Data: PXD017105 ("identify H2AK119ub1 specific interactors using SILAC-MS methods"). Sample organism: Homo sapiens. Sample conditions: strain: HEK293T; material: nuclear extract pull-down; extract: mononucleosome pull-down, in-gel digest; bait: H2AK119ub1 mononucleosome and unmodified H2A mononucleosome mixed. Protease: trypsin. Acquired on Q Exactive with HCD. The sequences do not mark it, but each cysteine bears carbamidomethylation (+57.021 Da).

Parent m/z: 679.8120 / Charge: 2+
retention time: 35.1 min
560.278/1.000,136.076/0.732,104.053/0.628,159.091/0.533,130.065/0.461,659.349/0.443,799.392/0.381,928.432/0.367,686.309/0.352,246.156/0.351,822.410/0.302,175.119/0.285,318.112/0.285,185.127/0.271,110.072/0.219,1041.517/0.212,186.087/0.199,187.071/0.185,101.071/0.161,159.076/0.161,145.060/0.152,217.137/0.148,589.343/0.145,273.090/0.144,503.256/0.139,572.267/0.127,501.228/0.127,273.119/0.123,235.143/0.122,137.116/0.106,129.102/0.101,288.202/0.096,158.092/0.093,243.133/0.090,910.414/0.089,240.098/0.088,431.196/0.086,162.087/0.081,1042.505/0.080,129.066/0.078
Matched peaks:
mz,ion
185.127,y1
501.228,y4
572.267,y5
686.309,y6
799.392,y7
928.432,y8
1041.517,y9
187.071,b2
318.112,b3
431.196,b4
159.076,a2
273.119,internal-NAS
104.053,M immonium
Leading candidate: DAMLELNASNDR[Label:13C(6)15N(4)]
Estimated probability: 90%
Competing matches: none
PTMs: a heavy SILAC label on R12; Calculated monoisotopic mass: 1357.6171 Da; Intensity explained: 34%; Bonds covered: 8 of 11; Protein: Replication factor C subunit 2 (RFC2, P35250); Residues: 100-111; Organism: Homo sapiens; Precursor neutral mass: 1357.609 Da; Residues the ladder does not order: D1-A2, S9-D11